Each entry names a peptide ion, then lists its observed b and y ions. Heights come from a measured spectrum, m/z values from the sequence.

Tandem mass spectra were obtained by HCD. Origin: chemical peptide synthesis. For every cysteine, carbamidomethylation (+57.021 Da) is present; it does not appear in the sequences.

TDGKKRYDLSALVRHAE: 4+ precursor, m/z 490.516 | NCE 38
148.060=999 [y1]
217.082=260 [b2]
219.098=270 [y2]
356.156=170 [y3]
362.709=60 [y6++]
398.227=90 [y7++]
425.233=50 [b7++]
441.743=130 [y8++]
482.746=180 [b8++]
512.258=350 [y4]
519.955=90 [y13+++]
530.293=100 [b5]
535.302=220 [b14+++]
580.988=100 [b15+++]
581.660=270 [y15+++]
582.804=70 [b10++]
611.326=709 [y5]
618.323=190 [b11++]
620.003=220 [y16+++]
674.865=70 [b12++]
715.381=90 [y12++]
724.410=420 [y6]
779.428=170 [y13++]
795.447=310 [y7]
802.449=70 [b14++]
882.479=310 [y8]
995.563=70 [y9]

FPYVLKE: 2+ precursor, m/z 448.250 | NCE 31
148.060=280 [y1]
245.128=180 [b2]
276.155=509 [y2]
326.189=20 [y5++]
374.716=999 [y6++]
389.239=370 [y3]
408.192=100 [b3]
488.308=350 [y4]
507.260=70 [b4]
620.344=20 [b5]
651.371=519 [y5]
748.424=260 [y6]

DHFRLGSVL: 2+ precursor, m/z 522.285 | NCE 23
132.102=150 [y1]
231.170=100 [y2]
253.093=549 [b2]
318.202=10 [y3]
363.688=30 [b6++]
375.224=10 [y4]
400.162=80 [b3]
407.204=290 [b7++]
456.738=999 [b8++]
464.772=330 [y8++]
488.308=40 [y5]
556.263=60 [b4]
644.409=100 [y6]
669.347=40 [b5]
726.368=30 [b6]
791.477=400 [y7]
813.400=120 [b7]
912.469=120 [b8]

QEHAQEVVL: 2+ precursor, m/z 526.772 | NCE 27
132.102=180 [y1]
231.170=320 [y2]
362.156=160 [b6++]
395.167=20 [b3]
411.691=340 [b7++]
461.225=50 [b8++]
466.204=40 [b4]
594.263=40 [b5]
723.306=420 [b6]
822.374=999 [b7]
921.442=240 [b8]

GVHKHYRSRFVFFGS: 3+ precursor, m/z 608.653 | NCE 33
106.050=280 [y1]
157.097=70 [b2]
163.071=230 [y2]
294.156=210 [b3]
310.140=60 [y3]
422.251=40 [b4]
551.793=30 [y9++]
561.307=40 [b9++]
633.325=90 [y10++]
634.842=30 [b10++]
684.376=90 [b11++]
701.854=649 [y11++]
722.373=50 [b6]
757.910=360 [b12++]
765.902=999 [y12++]
831.444=140 [b13++]
834.431=679 [y13++]
859.955=140 [b14++]
946.478=30 [y8]